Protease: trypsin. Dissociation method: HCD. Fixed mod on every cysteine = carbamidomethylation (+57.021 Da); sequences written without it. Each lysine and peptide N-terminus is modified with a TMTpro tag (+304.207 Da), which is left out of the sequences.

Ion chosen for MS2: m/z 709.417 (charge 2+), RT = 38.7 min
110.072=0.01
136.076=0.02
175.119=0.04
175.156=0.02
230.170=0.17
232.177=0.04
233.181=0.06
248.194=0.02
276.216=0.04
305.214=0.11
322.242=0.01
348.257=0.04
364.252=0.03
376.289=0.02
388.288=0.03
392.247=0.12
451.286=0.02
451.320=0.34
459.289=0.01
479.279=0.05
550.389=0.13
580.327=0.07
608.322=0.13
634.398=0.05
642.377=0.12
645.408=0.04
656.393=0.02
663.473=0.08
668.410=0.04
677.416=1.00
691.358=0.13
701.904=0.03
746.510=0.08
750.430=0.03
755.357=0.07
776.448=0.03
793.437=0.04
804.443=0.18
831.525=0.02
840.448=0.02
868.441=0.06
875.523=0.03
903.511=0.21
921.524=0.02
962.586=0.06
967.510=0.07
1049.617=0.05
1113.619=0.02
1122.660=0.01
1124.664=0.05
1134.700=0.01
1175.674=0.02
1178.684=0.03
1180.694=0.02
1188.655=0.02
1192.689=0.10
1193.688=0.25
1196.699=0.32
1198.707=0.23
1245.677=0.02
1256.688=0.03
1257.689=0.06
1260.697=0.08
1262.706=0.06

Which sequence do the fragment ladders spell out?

A precursor at m/z 709.417 with charge 2+ means a neutral mass of 1416.819 Da.

The y series is read from the C-terminus and starts from water plus a proton (19.018):
y1 451.320: +432.302 = K(+304.21)
y2 550.389: +99.069 = V
y3 663.473: +113.084 = L/I
Delta mass, final y ion to intact peptide (MH+): 754.35 = a gap (residues unknown)

The b-ion series, read from the N-terminus, with a start of 1.007 (one proton):
b1 392.247: +391.240 = S with the terminal +304.21
b2 479.279: +87.032 = S
b3 608.322: +129.043 = E
b4 755.357: +147.035 = M(+15.99)
b5 868.441: +113.084 = L/I
b6 967.510: +99.069 = V
The whole peptide (MH+ - H2O) lies 432.31 above the last b ion, matching K(+304.21)

The peptide in the match is SSEM(+15.99)LVK, at 1416.814 Da by calculation. The masses do not tell L from I, so that choice is not read from the ladders.

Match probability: 99%
Ions assigned:
305.214,whole tag
364.252,a1
392.247,b1
451.286,a2
451.320,y1
479.279,b2
550.389,y2
580.327,a3
608.322,b3
663.473,y3
677.416,precursor-CH4SO++
691.358,b4-CH4SO
746.510,y4-CH4SO
755.357,b4
804.443,b5-CH4SO
840.448,a5
868.441,b5
903.511,b6-CH4SO
962.586,y6-CH4SO
967.510,b6